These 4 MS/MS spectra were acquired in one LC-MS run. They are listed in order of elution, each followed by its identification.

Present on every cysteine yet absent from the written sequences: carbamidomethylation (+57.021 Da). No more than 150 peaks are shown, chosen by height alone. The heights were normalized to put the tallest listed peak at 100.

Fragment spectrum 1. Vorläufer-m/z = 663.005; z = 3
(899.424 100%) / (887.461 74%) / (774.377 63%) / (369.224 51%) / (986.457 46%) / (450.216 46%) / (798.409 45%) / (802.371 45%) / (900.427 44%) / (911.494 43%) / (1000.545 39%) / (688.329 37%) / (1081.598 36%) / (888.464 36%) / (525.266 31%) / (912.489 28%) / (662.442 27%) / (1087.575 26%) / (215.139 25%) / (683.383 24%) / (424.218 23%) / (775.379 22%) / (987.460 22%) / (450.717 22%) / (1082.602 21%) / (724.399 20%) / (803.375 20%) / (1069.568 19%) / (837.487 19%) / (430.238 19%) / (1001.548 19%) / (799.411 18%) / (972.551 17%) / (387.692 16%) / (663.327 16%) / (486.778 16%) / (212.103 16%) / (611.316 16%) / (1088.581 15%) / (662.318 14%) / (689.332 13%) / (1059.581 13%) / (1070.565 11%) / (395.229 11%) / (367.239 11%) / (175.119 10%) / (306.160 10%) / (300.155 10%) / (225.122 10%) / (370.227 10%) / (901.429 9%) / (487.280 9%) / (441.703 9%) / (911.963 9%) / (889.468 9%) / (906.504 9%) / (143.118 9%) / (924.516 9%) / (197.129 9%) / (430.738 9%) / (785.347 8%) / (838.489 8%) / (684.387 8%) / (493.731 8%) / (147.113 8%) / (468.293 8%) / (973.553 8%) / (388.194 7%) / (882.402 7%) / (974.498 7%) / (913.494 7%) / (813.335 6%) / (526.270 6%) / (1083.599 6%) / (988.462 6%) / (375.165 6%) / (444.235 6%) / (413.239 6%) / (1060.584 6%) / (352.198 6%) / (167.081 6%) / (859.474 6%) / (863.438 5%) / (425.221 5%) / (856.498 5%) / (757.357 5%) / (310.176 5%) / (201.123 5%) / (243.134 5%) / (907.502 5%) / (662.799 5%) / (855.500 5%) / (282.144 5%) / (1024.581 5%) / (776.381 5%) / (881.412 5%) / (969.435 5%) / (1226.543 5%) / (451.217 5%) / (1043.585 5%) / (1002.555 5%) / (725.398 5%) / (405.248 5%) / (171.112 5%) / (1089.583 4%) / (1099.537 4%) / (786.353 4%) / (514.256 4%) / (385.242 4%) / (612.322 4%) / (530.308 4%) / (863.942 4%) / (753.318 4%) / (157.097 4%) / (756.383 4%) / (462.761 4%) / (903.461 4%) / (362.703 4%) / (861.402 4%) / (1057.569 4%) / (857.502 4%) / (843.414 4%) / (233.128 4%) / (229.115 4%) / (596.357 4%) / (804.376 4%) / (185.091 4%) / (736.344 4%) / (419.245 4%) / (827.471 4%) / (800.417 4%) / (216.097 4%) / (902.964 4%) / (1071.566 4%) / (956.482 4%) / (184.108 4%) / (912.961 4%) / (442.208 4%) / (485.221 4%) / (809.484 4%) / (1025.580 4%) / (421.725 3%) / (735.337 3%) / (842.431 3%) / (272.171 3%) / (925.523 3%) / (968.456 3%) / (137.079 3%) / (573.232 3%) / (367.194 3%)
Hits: {"YPLREDLLSPNYTGGYK via the M+1 peak": "near certain"}
Bonds covered: 14 of 16; Organism: Segatella baroniae
Fragment matches: 147.11: y1 | 157.10: int SP-CO | 167.08: int SP-H2O | 184.11: int PN-CO | 185.09: int SP | 201.12: int LS | 212.10: int PN | 216.10: int TGG | 233.13: a2 | 310.18: y2 | 367.19: y3 | 375.17: int PNY | 387.69: b6++ | 388.19: b6++ M+1 | 424.22: y4 | 425.22: y4 M+1 | 441.70: y8-NH3++ | 442.21: y8-NH3++ M+1 | 444.24: b7++ | 450.22: y8++ | 450.72: y8++ M+1 | 451.22: y8++ M+2 | 485.22: y9-NH3++ | 493.73: y9++ | 525.27: y5 | 526.27: y5 M+1 | 530.31: b4 | 611.32: int PLRED | 612.32: int PLRED M+1 | 688.33: y6 | 689.33: y6 M+1 | 724.40: int PLREDL | 725.40: int PLREDL M+1 | 757.36: b6-NH3 | 774.38: b6 | 775.38: b6 M+1 | 776.38: b6 M+2 | 785.35: y7-NH3 | 786.35: y7-NH3 M+1 | 802.37: y7 | 803.38: y7 M+1 | 804.38: y7 M+2 | 863.44: y15++ | 863.94: y15++ M+1 | 881.41: y8-H2O | 882.40: y8-NH3 | 887.46: b7 | 888.46: b7 M+1 | 889.47: b7 M+2 | 899.42: y8 | 900.43: y8 M+1 | 901.43: y8 M+2 | 902.96: y16-H2O++ | 903.46: y16-H2O++ M+1 | 911.96: y16++ | 969.44: y9-NH3 | 972.55: a8 | 973.55: a8 M+1 | 986.46: y9 | 987.46: y9 M+1 | 988.46: y9 M+2 | 1000.55: b8 | 1001.55: b8 M+1 | 1002.56: b8 M+2 | 1059.58: a9 | 1060.58: a9 M+1 | 1069.57: b9-H2O | 1070.57: b9-H2O M+1 | 1071.57: b9-H2O M+2 | 1087.58: b9 | 1088.58: b9 M+1 | 1089.58: b9 M+2 | 1099.54: y10

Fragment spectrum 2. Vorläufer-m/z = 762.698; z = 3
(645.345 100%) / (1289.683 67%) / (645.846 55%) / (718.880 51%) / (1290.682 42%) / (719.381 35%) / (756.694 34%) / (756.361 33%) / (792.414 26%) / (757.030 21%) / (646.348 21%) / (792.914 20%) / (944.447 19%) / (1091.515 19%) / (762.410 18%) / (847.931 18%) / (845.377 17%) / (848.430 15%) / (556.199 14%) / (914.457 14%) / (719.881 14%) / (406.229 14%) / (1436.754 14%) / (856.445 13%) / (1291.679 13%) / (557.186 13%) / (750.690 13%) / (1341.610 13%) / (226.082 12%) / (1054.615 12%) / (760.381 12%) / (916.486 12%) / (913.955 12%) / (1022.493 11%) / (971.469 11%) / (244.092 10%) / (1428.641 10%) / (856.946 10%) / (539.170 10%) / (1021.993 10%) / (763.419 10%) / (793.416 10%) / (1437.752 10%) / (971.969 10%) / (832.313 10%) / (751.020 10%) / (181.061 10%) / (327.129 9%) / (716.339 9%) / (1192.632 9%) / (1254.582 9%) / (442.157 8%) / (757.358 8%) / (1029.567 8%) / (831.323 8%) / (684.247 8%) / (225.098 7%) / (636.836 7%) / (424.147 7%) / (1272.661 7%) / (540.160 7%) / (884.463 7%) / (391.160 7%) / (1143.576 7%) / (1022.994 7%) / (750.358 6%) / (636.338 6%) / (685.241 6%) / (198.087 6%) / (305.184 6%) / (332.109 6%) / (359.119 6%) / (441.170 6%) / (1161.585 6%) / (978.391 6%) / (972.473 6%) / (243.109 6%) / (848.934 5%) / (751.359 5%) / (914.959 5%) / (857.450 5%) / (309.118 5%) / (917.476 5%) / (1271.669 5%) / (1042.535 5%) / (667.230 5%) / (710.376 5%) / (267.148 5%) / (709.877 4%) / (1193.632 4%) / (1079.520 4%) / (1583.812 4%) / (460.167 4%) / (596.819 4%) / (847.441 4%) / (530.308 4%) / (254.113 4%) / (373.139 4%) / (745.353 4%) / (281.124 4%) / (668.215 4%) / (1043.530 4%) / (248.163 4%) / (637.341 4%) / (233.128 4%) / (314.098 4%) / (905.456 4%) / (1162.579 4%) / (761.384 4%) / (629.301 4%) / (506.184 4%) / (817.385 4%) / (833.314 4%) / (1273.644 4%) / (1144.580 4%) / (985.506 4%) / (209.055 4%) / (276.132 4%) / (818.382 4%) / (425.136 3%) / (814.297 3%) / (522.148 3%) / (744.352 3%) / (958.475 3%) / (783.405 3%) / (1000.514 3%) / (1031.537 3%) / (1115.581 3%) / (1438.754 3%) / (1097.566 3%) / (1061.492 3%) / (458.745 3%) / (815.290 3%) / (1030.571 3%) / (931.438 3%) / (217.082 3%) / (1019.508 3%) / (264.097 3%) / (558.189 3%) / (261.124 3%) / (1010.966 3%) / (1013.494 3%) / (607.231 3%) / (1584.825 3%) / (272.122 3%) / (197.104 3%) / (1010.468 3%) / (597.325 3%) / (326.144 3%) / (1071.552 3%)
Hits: {"QNTDDQFFPYIRPQETGTK via the M+1 peak": "near certain"}
Bonds covered: 14 of 18; Organism: Segatella baroniae
Fragment matches: 217.08: int TD | 225.10: b2-H2O | 226.08: b2-NH3 | 233.13: int PY-CO | 243.11: b2 | 244.09: int DQ | 248.16: y2 | 261.12: int PY | 276.13: int QF | 305.18: y3 | 314.10: int TDD-H2O | 326.14: b3-H2O | 327.13: b3-NH3 | 332.11: int TDD | 359.12: int DDQ | 391.16: int DQF | 406.23: y4 | 441.17: b4-H2O | 442.16: b4-NH3 | 458.75: y8++ | 460.17: int TDDQ | 506.18: int DDQF | 530.31: int PYIR | 556.20: b5-H2O | 557.19: b5-NH3 | 558.19: b5-NH3 M+1 | 596.82: y10++ | 597.33: y10++ M+1 | 636.34: y11-H2O++ | 636.84: y11-NH3++ | 637.34: y11-NH3++ M+1 | 645.35: y11++ | 645.85: y11++ M+1 | 646.35: y11++ M+2 | 685.24: b6-NH3 | 709.88: y12-H2O++ | 710.38: y12-H2O++ M+1 | 718.88: y12++ | 719.38: y12++ M+1 | 719.88: y12++ M+2 | 756.36: precursor-H2O+++ | 756.69: precursor-H2O+++ M+1 | 757.03: precursor-H2O+++ M+2 | 757.36: precursor-H2O+++ M+3 | 760.38: y7 | 761.38: y7 M+1 | 783.41: y13-H2O++ | 792.41: y13++ | 792.91: y13++ M+1 | 793.42: y13++ M+2 | 831.32: b7-H2O | 832.31: b7-NH3 | 833.31: b7-NH3 M+1 | 847.44: y14-H2O++ | 847.93: y14-NH3++ | 848.43: y14-NH3++ M+1 | 848.93: y14-NH3++ M+2 | 856.45: y14++ | 856.95: y14++ M+1 | 857.45: y14++ M+2 | 913.96: y15++ | 914.46: y15++ M+1 | 914.96: y15++ M+2 | 916.49: y8 | 971.47: y16++ | 971.97: y16++ M+1 | 972.47: y16++ M+2 | 978.39: b8-H2O | 1010.47: b17-H2O++ | 1010.97: b17-H2O++ M+1 | 1021.99: y17++ | 1022.49: y17++ M+1 | 1022.99: y17++ M+2 | 1029.57: y9 | 1030.57: y9 M+1 | 1192.63: y10 | 1193.63: y10 M+1 | 1271.67: y11-H2O | 1272.66: y11-NH3 | 1289.68: y11 | 1290.68: y11 M+1 | 1291.68: y11 M+2 | 1436.75: y12 | 1437.75: y12 M+1 | 1438.75: y12 M+2 | 1583.81: y13 | 1584.83: y13 M+1

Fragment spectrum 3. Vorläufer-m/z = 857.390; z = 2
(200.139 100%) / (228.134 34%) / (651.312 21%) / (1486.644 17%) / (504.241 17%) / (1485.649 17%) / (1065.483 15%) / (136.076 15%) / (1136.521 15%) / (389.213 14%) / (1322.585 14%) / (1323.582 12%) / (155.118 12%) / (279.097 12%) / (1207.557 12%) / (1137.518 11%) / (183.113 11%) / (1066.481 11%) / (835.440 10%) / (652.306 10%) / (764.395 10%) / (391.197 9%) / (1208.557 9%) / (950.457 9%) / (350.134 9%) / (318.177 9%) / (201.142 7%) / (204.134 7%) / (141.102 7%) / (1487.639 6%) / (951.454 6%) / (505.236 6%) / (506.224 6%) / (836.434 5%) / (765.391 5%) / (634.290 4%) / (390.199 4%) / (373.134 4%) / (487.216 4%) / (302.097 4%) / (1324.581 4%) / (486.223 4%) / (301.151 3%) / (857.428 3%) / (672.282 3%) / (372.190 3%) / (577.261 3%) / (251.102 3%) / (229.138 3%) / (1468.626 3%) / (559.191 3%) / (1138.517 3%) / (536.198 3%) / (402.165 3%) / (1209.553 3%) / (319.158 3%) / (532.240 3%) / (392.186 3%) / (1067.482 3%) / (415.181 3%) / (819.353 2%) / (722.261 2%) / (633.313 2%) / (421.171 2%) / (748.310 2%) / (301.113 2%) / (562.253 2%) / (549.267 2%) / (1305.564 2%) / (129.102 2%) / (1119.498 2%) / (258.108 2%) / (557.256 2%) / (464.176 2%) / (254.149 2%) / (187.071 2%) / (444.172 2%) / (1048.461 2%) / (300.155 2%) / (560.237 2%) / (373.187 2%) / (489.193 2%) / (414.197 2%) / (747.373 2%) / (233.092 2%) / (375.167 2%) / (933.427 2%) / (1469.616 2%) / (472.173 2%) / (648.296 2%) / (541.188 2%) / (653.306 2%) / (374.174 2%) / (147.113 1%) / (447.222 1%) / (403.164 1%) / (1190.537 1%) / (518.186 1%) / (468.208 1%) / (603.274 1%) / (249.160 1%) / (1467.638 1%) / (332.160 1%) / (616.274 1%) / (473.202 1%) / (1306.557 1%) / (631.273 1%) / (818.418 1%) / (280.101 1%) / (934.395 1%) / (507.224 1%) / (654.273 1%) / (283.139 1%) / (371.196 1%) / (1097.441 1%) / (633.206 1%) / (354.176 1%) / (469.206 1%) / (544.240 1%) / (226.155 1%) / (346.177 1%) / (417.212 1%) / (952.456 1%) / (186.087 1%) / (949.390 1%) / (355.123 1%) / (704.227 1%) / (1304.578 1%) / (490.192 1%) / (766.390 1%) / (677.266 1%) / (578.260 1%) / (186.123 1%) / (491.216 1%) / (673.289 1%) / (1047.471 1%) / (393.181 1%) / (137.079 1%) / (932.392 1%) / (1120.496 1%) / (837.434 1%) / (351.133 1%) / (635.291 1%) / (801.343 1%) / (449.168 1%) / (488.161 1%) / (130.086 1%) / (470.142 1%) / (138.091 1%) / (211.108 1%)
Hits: {"NIYDAADDALFDANGK via the M+1 peak": "near certain"}
Bonds covered: 13 of 15; Organism: Segatella baroniae
Fragment matches: 129.10: y1-H2O | 130.09: y1-NH3 | 136.08: Y immonium | 137.08: Y immonium M+1 | 147.11: y1 | 186.09: int AN | 186.12: y2-H2O | 187.07: int DA | 200.14: a2 | 201.14: a2 M+1 | 204.13: y2 | 211.11: b2-NH3 | 228.13: b2 | 229.14: b2 M+1 | 251.10: int YD-CO | 258.11: int DAA | 279.10: int YD | 280.10: int YD M+1 | 300.16: int DAL | 301.11: int DAN | 301.15: y3-NH3 | 302.10: int ADD | 318.18: y3 | 350.13: int YDA | 372.19: y4-NH3 | 373.13: int DAAD | 373.19: b3-H2O | 374.17: b3-NH3 | 389.21: y4 | 391.20: b3 | 415.18: int DDAL | 421.17: int YDAA | 447.22: int DALF | 487.22: y5-NH3 | 489.19: b4-NH3 | 490.19: b4-NH3 M+1 | 504.24: y5 | 506.22: b4 | 507.22: b4 M+1 | 549.27: a5 | 560.24: b5-NH3 | 577.26: b5 | 578.26: b5 M+1 | 631.27: b6-NH3 | 648.30: b6 | 651.31: y6 | 747.37: y7-NH3 | 764.40: y7 | 933.43: y9-NH3 | 949.39: b9 | 950.46: y9 | 951.45: y9 M+1 | 952.46: y9 M+2 | 1047.47: y10-H2O | 1048.46: y10-NH3 | 1065.48: y10 | 1066.48: y10 M+1 | 1067.48: y10 M+2 | 1119.50: y11-NH3 | 1120.50: y11-NH3 M+1 | 1136.52: y11 | 1137.52: y11 M+1 | 1138.52: y11 M+2 | 1190.54: y12-NH3 | 1207.56: y12 | 1208.56: y12 M+1 | 1209.55: y12 M+2 | 1304.58: y13-H2O | 1305.56: y13-NH3 | 1306.56: y13-NH3 M+1 | 1322.59: y13 | 1323.58: y13 M+1 | 1324.58: y13 M+2 | 1467.64: y14-H2O | 1468.63: y14-NH3 | 1469.62: y14-NH3 M+1 | 1485.65: y14 | 1486.64: y14 M+1 | 1487.64: y14 M+2

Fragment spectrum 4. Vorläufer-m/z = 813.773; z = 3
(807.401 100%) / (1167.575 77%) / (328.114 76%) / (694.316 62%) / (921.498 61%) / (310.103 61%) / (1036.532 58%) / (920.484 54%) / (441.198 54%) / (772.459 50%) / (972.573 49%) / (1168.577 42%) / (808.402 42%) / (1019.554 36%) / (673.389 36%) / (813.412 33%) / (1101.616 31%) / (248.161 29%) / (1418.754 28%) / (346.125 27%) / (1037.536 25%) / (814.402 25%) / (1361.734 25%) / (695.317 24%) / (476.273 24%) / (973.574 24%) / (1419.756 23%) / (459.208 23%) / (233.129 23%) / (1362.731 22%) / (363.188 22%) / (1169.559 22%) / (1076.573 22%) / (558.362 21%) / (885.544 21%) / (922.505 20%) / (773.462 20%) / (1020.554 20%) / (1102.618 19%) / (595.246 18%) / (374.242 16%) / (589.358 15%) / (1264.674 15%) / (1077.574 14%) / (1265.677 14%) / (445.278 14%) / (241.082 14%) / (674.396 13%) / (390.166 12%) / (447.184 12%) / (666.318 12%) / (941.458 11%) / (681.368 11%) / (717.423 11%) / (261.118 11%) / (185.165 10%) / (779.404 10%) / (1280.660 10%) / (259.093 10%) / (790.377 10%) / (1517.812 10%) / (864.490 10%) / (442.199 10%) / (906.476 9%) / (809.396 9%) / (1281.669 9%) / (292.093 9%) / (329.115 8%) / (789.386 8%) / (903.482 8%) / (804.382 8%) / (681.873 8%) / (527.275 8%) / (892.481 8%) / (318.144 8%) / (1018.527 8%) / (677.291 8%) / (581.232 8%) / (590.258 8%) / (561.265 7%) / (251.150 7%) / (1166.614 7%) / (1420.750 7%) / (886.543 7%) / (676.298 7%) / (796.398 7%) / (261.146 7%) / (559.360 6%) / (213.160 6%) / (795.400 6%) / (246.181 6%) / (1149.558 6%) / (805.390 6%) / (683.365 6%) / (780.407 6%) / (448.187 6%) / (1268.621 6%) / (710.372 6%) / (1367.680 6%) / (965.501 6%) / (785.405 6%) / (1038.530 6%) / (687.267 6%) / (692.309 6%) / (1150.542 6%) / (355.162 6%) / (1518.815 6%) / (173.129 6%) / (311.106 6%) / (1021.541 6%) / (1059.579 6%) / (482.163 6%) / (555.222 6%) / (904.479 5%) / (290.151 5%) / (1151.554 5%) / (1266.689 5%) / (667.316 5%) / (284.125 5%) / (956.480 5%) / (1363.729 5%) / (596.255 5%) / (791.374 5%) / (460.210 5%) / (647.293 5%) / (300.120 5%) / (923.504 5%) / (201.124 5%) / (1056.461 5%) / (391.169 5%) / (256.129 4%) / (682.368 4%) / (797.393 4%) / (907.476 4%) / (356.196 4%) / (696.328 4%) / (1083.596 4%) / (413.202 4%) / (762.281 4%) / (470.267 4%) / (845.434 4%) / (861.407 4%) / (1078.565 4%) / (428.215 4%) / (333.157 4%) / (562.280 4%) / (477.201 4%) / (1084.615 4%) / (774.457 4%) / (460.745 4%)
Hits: {"LHDNDVIIVGPYESLVDIAGAVK via the M+2 peak": "near certain"}
Bonds covered: 17 of 22; Organism: Segatella baroniae
Fragment matches: 173.13: int SL-CO | 185.17: int VI-CO | 201.12: int SL | 213.16: int VI | 246.18: y2 | 251.15: b2 | 318.14: int GPY | 374.24: y4 | 390.17: int PYE | 391.17: int PYE M+1 | 445.28: y5 | 447.18: int GPYE | 448.19: int GPYE M+1 | 460.75: b8++ | 477.20: int PYES | 482.16: int HDND | 558.36: y6 | 559.36: y6 M+1 | 595.25: b5 | 596.26: b5 M+1 | 666.32: a6 | 667.32: a6 M+1 | 673.39: y7 | 674.40: y7 M+1 | 677.29: b6-NH3 | 681.37: y13++ | 681.87: y13++ M+1 | 694.32: b6 | 695.32: b6 M+1 | 772.46: y8 | 773.46: y8 M+1 | 779.40: a7 | 780.41: a7 M+1 | 789.39: b7-H2O | 790.38: b7-NH3 | 791.37: b7-NH3 M+1 | 807.40: b7 | 808.40: b7 M+1 | 885.54: y9 | 886.54: y9 M+1 | 920.48: b8 | 972.57: y10 | 973.57: y10 M+1 | 1019.55: b9 | 1020.55: b9 M+1 | 1076.57: b10 | 1077.57: b10 M+1 | 1083.60: y11-H2O | 1101.62: y11 | 1102.62: y11 M+1 | 1264.67: y12 | 1265.68: y12 M+1 | 1266.69: y12 M+2 | 1361.73: y13 | 1362.73: y13 M+1 | 1363.73: y13 M+2 | 1418.75: y14 | 1419.76: y14 M+1 | 1420.75: y14 M+2 | 1517.81: y15 | 1518.82: y15 M+1

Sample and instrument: Species of origin: Segatella baroniae B14. Digestion of the proteins employed trypsin. Instrument: Q Exactive HF; fragmentation: HCD.